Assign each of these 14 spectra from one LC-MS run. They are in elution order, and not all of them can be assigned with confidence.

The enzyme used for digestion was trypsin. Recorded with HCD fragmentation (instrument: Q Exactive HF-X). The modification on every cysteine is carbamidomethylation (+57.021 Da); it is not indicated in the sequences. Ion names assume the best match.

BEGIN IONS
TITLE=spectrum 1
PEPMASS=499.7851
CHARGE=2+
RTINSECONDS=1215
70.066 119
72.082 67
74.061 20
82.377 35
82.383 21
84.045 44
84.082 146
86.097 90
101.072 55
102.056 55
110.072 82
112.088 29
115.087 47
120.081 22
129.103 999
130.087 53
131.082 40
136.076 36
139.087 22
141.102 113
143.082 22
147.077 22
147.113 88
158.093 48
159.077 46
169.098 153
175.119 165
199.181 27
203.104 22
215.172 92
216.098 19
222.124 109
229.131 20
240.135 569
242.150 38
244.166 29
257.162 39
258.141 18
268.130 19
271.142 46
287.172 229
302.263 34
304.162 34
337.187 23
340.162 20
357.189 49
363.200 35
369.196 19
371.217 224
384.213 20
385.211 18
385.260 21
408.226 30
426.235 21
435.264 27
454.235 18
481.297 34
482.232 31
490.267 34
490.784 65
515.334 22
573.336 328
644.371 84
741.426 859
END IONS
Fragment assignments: 175.119 -> y1 +R, 363.200 -> y3 +TS, 573.336 -> y5 +PI, 287.172 -> y5^2, 644.371 -> y6 +A, 741.426 -> y7 +P, 371.217 -> y7^2, 435.264 -> y8^2 +K, 426.235 -> b4, 158.093 -> y1-NH3, 240.135 -> b2-H2O, 337.187 -> b3-H2O, 408.226 -> b4-H2O, 102.056 -> a1, 490.784 -> precursor-H2O^2, 141.102 -> int PA-CO, 169.098 -> int PA, 70.066 -> Imm-P, 74.061 -> Imm-T, 84.045 -> Imm-E-H2O, 84.082 -> Imm-K-NH3, 86.097 -> Imm-L/I, 112.088 -> Imm-R-NH3
Match: EKPAPITSR
Certainty: 95%
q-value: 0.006
Measured neutral mass: 997.556 Da

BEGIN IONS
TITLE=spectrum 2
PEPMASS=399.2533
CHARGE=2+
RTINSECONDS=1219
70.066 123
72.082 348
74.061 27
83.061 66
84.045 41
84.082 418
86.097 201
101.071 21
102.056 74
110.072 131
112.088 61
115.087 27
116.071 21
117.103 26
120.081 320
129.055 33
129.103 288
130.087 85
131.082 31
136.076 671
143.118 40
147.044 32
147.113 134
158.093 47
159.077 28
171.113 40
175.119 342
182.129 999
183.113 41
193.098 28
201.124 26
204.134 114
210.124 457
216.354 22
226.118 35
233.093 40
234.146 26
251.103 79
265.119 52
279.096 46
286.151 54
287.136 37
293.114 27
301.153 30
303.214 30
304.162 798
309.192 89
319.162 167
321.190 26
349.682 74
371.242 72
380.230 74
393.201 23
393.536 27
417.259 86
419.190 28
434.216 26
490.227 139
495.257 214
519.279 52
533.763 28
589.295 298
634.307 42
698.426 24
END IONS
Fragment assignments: none
Match: unknown
Measured neutral mass: 796.492 Da

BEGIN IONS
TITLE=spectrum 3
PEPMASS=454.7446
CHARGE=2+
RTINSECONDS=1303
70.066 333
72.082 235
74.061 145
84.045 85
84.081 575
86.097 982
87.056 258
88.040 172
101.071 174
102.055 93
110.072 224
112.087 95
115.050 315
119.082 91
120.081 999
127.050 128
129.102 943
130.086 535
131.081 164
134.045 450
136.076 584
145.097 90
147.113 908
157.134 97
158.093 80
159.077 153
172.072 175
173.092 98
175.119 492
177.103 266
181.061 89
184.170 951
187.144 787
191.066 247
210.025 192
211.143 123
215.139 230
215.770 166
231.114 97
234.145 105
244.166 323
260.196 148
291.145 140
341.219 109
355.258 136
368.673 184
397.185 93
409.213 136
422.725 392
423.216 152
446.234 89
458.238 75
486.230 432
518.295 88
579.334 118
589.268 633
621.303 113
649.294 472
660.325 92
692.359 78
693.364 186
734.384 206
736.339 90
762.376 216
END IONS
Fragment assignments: 147.113 -> y1 +K, 260.196 -> y2 +L, 486.230 -> b4, 649.294 -> b5 +Y, 762.376 -> b6 +L, 129.102 -> y1-H2O, 130.086 -> y1-NH3, 458.238 -> a4, 621.303 -> a5, 734.384 -> a6, 446.234 -> precursor-NH3^2, 84.045 -> Imm-E-H2O, 84.081 -> Imm-K-NH3, 86.097 -> Imm-L/I, 102.055 -> Imm-E, 112.087 -> Imm-R-NH3, 136.076 -> Imm-Y
Match: RAEEYLK
Certainty: 40%
Competing matches: other - 60%
Measured neutral mass: 907.475 Da

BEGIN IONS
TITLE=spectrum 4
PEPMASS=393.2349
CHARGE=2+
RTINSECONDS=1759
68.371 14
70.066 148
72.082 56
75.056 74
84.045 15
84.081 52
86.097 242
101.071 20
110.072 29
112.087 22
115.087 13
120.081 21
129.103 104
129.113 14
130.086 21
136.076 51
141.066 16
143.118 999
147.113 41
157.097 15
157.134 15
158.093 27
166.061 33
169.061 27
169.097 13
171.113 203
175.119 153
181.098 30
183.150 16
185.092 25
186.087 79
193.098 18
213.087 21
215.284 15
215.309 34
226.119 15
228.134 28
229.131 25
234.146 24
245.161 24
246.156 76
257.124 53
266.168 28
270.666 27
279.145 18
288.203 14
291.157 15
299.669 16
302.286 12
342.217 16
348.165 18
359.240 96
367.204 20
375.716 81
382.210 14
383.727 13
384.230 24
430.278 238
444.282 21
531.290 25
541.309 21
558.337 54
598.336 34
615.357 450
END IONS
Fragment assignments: 175.119 -> y1 +R, 246.156 -> y2 +A, 359.240 -> y3 +I, 430.278 -> y4 +A, 558.337 -> y5 +Q, 615.357 -> y6 +G, 171.113 -> b2 +GI, 228.134 -> b3 +G, 158.093 -> y1-NH3, 229.131 -> y2-NH3, 342.217 -> y3-NH3, 541.309 -> y5-NH3, 598.336 -> y6-NH3, 299.669 -> y6-NH3^2, 143.118 -> a2, 384.230 -> precursor-H2O^2, 186.087 -> int GQ, 257.124 -> int GQA, 84.045 -> Imm-Q-NH3, 86.097 -> Imm-L/I, 101.071 -> Imm-Q, 112.087 -> Imm-R-NH3, 129.113 -> Imm-R
Match: GIGQAIAR
Certainty: 95%
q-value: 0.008
Measured neutral mass: 784.455 Da

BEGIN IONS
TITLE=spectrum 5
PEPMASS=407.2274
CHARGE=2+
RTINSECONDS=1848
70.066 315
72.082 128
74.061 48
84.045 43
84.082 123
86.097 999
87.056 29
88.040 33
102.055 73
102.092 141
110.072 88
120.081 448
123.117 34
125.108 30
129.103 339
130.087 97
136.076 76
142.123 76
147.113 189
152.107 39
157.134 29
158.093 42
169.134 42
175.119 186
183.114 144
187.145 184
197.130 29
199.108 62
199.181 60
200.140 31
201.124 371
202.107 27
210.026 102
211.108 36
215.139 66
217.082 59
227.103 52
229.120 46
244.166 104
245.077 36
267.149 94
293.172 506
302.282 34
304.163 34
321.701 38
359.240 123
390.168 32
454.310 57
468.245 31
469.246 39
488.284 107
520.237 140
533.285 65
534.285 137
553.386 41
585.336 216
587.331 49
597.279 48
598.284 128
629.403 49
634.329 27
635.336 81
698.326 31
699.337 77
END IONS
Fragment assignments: 175.119 -> y1 +R, 359.240 -> y3 +AI, 488.284 -> y4 +E, 585.336 -> y5 +P, 293.172 -> y5^2, 229.120 -> b2 +EV, 158.093 -> y1-NH3, 211.108 -> b2-H2O, 102.055 -> a1, 201.124 -> a2, 169.134 -> int VP-CO, 197.130 -> int VP, 199.108 -> int PE-CO, 227.103 -> int PE, 70.066 -> Imm-P, 72.082 -> Imm-V, 84.045 -> Imm-E-H2O, 86.097 -> Imm-L/I
Match: EVPEAIR
Certainty: 50%
Competing matches: other - 50%
Measured neutral mass: 812.440 Da

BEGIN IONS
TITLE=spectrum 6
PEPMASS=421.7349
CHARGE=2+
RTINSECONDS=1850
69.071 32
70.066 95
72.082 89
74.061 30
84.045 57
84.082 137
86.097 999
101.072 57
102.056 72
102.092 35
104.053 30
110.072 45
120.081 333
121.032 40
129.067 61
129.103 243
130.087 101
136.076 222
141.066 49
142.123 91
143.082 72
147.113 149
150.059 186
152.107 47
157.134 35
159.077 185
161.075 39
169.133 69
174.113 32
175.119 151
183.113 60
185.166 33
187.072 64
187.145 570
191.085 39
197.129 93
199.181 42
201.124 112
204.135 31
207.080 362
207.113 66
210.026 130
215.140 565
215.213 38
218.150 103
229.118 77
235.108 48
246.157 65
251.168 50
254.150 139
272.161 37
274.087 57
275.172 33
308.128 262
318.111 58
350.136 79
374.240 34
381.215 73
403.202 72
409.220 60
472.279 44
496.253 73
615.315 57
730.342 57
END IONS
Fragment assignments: none
Match: no confident match
Measured neutral mass: 841.455 Da

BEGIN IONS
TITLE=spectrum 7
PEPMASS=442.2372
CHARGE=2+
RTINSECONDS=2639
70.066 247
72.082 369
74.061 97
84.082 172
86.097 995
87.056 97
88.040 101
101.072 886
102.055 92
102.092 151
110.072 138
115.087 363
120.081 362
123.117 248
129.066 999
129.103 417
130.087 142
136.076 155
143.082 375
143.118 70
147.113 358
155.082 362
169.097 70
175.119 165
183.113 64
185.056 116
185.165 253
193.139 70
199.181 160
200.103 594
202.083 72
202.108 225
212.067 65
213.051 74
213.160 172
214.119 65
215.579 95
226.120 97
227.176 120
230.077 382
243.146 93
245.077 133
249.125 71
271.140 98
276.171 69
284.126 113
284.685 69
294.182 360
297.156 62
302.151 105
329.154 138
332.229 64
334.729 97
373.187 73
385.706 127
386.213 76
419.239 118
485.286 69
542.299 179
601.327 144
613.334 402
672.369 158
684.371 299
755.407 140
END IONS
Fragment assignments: 147.113 -> y1 +K, 294.182 -> y2 +F, 542.299 -> y4 +TF, 613.334 -> y5 +A, 684.371 -> y6 +A, 755.407 -> y7 +A, 129.066 -> b2 +GA, 200.103 -> b3 +A, 271.140 -> b4 +A, 129.103 -> y1-H2O, 130.087 -> y1-NH3, 276.171 -> y2-H2O, 101.072 -> a2, 243.146 -> a4, 214.119 -> int AAA, 74.061 -> Imm-T, 84.082 -> Imm-K-NH3, 120.081 -> Imm-F
Match: GAAAATFFK
Certainty: 90%
Measured neutral mass: 882.460 Da

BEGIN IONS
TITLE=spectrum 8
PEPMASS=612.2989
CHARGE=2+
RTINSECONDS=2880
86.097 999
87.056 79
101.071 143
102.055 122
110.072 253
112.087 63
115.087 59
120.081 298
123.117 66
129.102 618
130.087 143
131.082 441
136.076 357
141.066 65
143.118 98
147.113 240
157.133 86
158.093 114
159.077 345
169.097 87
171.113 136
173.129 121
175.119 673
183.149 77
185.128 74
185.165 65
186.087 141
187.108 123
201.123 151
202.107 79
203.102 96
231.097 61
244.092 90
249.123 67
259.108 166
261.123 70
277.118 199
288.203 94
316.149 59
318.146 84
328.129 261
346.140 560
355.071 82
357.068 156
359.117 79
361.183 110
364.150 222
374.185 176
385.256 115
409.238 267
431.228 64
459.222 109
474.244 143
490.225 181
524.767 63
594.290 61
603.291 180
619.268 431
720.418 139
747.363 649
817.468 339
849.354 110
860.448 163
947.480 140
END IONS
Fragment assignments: none
Match: not identified
Measured neutral mass: 1222.583 Da

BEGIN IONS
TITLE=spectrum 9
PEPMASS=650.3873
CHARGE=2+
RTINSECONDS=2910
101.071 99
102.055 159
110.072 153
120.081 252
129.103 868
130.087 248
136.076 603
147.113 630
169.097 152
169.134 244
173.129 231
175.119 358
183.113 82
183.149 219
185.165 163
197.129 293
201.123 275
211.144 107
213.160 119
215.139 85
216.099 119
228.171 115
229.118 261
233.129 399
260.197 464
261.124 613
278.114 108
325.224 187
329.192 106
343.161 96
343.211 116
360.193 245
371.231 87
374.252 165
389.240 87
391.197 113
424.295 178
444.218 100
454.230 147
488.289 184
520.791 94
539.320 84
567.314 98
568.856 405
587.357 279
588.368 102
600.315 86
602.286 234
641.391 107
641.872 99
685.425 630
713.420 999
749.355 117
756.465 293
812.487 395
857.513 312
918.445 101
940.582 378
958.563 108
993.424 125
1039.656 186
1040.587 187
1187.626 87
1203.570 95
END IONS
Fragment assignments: 147.113 -> y1 +K, 260.197 -> y2 +I, 389.240 -> y3 +E, 713.420 -> y7, 812.487 -> y8 +V, 940.582 -> y9 +K, 1039.656 -> y10 +V, 568.856 -> y11^2 +P, 261.124 -> b2 +YP, 360.193 -> b3 +V, 488.289 -> b4 +K, 587.357 -> b5 +V, 1040.587 -> b10, 520.791 -> b10^2, 129.103 -> y1-H2O, 130.087 -> y1-NH3, 371.231 -> y3-H2O, 233.129 -> a2, 641.872 -> precursor-NH3^2, 169.097 -> int PA, 169.134 -> int PV-CO, 197.129 -> int PV, 201.123 -> int VE-CO, 228.171 -> int VK, 229.118 -> int VE, 325.224 -> int PVK, 424.295 -> int PVKV, 454.230 -> int PAGVE, 567.314 -> int PAGVEI, 102.055 -> Imm-E, 136.076 -> Imm-Y
Match: YPVKVPAGVEIK
Certainty: 99%
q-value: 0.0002
Measured neutral mass: 1298.760 Da

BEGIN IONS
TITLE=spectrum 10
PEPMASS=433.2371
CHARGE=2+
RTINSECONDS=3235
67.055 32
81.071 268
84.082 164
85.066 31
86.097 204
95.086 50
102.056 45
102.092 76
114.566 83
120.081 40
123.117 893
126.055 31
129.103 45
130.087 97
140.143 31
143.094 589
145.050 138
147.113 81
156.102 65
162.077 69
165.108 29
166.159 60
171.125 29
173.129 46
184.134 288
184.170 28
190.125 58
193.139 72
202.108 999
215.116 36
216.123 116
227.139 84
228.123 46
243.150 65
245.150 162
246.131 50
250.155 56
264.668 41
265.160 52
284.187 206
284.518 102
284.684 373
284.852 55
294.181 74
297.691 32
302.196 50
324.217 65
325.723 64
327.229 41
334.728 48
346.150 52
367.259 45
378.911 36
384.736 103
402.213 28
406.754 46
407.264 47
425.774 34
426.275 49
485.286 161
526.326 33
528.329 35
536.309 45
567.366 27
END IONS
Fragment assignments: 147.113 -> y1 +K, 294.181 -> y2 +F, 407.264 -> y3 +L, 536.309 -> y4 +E, 129.103 -> y1-H2O, 130.087 -> y1-NH3, 102.056 -> a1, 84.082 -> Imm-K-NH3, 86.097 -> Imm-L/I, 120.081 -> Imm-F
Match: ESIELFK
Certainty: 50%
Competing matches: other - 50%
Measured neutral mass: 864.460 Da

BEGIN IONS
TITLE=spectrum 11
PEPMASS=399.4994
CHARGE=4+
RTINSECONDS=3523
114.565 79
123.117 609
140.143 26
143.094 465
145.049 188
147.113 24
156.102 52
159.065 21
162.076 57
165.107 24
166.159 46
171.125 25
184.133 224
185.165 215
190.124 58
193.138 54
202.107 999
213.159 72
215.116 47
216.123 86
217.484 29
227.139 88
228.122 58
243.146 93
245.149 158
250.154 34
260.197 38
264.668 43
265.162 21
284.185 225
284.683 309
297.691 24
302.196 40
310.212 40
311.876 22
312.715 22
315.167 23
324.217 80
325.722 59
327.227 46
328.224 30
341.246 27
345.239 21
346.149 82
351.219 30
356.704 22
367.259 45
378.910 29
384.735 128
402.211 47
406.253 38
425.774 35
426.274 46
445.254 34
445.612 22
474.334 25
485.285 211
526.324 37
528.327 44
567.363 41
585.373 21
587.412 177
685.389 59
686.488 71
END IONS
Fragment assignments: 147.113 -> y1 +K, 260.197 -> y2 +L, 474.334 -> y4 +TL, 587.412 -> y5 +L
Match: AIGIVSADPLALTLLK
Certainty: 25%
Competing matches: other - 75%
Measured neutral mass: 1593.968 Da

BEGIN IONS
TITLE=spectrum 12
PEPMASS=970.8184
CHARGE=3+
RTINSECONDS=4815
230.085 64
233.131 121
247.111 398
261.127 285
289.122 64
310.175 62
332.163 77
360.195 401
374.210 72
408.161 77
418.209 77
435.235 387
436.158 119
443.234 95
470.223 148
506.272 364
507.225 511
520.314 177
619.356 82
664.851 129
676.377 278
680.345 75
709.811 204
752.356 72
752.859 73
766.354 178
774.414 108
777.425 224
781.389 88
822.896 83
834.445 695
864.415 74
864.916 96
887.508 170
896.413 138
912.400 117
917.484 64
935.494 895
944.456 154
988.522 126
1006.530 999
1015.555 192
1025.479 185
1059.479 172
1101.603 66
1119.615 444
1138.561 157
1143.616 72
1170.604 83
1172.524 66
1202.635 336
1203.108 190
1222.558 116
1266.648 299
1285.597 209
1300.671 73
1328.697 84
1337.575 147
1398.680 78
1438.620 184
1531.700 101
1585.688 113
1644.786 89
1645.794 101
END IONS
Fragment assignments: none
Match: unidentified
Measured neutral mass: 2909.433 Da
Seems to contain ions of: LIREDFLQQNAFTDYDYTCPLYK, 3+, precursor 971.80. Ions: 310.175 -> y2, 520.314 -> y4, 680.345 -> y5, 774.414 -> b6, 781.389 -> y6, 944.456 -> y7, 1015.555 -> b8, 1059.479 -> y8, 1143.616 -> b9, 1328.697 -> b11, 1337.575 -> y10, 1438.620 -> y11, 1585.688 -> y12

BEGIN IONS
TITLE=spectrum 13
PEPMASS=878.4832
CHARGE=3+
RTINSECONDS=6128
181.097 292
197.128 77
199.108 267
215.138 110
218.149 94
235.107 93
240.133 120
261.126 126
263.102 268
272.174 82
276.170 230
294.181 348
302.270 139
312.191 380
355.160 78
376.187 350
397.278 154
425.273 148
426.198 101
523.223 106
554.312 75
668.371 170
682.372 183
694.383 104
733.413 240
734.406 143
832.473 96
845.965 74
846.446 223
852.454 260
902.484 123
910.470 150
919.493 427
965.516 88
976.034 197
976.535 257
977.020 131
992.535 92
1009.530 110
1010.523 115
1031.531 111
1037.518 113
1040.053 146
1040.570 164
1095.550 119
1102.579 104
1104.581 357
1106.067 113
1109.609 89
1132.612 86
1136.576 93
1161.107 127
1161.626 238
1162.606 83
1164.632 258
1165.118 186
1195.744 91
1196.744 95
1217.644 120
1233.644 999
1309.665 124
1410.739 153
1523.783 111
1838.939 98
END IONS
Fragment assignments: none
Match: no reliable match
Measured neutral mass: 2632.428 Da

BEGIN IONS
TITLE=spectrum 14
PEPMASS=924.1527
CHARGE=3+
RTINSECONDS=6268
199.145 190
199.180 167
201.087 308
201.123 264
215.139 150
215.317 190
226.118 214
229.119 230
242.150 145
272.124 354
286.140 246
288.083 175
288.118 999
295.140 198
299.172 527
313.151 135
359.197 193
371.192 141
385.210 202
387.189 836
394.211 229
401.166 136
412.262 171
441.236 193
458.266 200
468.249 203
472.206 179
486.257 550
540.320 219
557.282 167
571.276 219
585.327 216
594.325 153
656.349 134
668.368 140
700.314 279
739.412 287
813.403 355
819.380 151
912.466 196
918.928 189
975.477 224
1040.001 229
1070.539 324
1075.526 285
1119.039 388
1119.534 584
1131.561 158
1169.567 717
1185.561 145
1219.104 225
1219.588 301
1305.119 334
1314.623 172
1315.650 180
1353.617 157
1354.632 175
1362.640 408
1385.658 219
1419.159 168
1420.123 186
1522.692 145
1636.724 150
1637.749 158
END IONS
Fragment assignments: 299.172 -> b3 +ANI, 412.262 -> b4 +L, 540.320 -> b5 +Q, 668.368 -> b6 +Q, 739.412 -> b7 +A, 1131.561 -> b11, 1315.650 -> b13 +LA
Match: ANILQQAGTSM(ox)LAQANQTPQSVLSLLG
Certainty: 90%
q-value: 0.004
Measured neutral mass: 2769.436 Da
Likely co-fragmented peptide: TGEVVVAAELDGDVTSAELTVNHAEDSAVLEVCHR, 4+, precursor 923.95. Ions: 288.118 -> b3, 387.189 -> b4, 486.257 -> b5, 571.276 -> y4, 585.327 -> b6, 813.403 -> y6, 1070.539 -> y9, 1314.623 -> y11, 1385.658 -> y12